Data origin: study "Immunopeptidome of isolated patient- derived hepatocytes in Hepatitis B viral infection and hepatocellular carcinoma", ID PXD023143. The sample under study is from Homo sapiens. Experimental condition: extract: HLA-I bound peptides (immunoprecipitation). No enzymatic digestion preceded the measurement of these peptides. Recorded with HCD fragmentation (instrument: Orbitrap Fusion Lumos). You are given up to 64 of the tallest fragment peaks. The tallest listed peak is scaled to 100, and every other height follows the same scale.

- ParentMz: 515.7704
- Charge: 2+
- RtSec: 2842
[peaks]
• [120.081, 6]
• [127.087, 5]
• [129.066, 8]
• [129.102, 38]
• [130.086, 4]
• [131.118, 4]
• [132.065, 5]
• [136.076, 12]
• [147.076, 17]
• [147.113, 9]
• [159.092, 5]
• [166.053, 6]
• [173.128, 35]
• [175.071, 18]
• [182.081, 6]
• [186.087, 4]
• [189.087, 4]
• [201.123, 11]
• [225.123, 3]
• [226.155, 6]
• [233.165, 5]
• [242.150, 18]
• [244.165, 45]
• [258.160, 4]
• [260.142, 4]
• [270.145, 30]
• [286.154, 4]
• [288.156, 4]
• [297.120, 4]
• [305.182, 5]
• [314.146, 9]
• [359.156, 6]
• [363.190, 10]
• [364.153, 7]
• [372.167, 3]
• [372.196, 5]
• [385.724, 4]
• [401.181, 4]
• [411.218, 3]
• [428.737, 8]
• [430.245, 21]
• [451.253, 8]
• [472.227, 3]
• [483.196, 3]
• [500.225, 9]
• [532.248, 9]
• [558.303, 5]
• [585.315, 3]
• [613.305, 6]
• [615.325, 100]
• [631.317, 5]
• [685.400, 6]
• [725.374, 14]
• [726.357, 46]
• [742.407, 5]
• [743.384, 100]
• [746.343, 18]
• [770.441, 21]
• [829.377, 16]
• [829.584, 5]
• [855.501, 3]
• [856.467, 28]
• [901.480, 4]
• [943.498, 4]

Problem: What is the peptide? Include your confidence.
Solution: SSIQGQWPK
Confidence in the match: almost certain, 99%
Lower-ranked matches: none found

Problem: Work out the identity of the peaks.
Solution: 147.113 -> y1, 244.165 -> y2, 430.245 -> y3, 558.303 -> y4, 615.325 -> y5, 743.384 -> y6, 372.196 -> y6++, 856.467 -> y7, 428.737 -> y7++, 943.498 -> y8, 175.071 -> b2, 288.156 -> b3, 129.102 -> y1-H2O, 130.086 -> y1-NH3, 226.155 -> y2-H2O, 726.357 -> y6-NH3, 270.145 -> b3-H2O, 147.076 -> a2, 173.128 -> int SI-CO, 186.087 -> int QG, 201.123 -> int SI, 242.150 -> int IQ, 314.146 -> int QGQ, 372.167 -> int GQW, 500.225 -> int QGQW, 159.092 -> Imm-W